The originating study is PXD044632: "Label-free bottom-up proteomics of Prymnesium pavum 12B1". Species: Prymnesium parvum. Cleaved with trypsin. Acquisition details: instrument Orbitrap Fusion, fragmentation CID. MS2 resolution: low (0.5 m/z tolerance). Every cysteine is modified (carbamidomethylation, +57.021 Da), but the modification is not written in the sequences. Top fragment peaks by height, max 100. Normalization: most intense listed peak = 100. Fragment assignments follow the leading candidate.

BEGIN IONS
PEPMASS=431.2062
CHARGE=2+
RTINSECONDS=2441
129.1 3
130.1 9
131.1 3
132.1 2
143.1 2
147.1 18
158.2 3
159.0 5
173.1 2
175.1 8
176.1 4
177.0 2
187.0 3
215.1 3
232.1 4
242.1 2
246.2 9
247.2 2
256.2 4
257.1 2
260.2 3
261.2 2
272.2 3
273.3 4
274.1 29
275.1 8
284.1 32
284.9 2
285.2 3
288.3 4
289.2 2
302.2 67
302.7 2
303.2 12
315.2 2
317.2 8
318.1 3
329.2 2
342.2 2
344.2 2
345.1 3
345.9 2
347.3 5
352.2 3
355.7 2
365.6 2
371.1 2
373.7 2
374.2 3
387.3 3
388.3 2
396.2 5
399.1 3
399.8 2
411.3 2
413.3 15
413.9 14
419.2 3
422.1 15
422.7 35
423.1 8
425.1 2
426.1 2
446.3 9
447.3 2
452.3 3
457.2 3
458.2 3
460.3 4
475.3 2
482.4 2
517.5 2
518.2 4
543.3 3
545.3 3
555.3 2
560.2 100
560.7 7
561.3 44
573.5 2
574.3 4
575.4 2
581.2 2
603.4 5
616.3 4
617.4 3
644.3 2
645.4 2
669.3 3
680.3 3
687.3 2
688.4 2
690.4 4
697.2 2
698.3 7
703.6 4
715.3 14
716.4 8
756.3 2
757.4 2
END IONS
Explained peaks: 147.1 is y1 +K, 246.2 is y2 +V, 317.2 is y3 +A, 446.3 is y4 +E, 560.2 is y5 +N, 302.2 is b2 +DW, 545.3 is b4 +NE, 616.3 is b5 +A, 715.3 is b6 +V, 130.1 is y1-NH3, 543.3 is y5-NH3, 284.1 is b2-H2O, 399.1 is b3-NH3, 698.3 is b6-NH3, 274.1 is a2, 422.7 is parent-H2O++, 159.0 is W immonium, 447.3 is y4 isotope, 716.4 is b6 isotope
ID: DWNEAVK (very high, 98%)
Modifications: none
Monoisotopic mass: 860.4028 Da
Precursor error: -5.8 ppm
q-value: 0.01
From protein: Uncharacterized protein (AB1Y20_005918, A0AB34J1R2)
Position in protein: 236-242
Protein's organism: Prymnesium parvum